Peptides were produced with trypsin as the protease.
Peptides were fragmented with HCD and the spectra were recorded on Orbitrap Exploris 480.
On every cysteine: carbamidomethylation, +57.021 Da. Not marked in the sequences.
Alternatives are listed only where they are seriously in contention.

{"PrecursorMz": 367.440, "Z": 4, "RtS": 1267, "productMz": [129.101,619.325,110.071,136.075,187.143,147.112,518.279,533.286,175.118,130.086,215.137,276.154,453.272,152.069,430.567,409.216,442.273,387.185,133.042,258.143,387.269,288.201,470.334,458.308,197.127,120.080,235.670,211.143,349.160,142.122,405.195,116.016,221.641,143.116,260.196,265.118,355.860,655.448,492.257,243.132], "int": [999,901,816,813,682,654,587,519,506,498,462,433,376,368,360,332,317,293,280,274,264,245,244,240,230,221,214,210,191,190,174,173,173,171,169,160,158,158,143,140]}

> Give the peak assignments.
immonium H (110.07), y_9++ (533.29), y_1 (175.12), y_8++ (453.27), a_1 (133.04), y_3 (387.27), y_2 (288.20), y_4 (458.31), y_9+++ (355.86)

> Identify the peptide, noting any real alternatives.
CQLCGRPHAVLR
Estimated confidence: very high

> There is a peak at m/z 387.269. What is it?
At m/z 387.269: y_3, corresponding to the last 3 residues (VLR), charge 1+.

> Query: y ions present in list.
y1, y2, y3, y4, y8 and y9.

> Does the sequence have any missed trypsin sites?
No missed sites.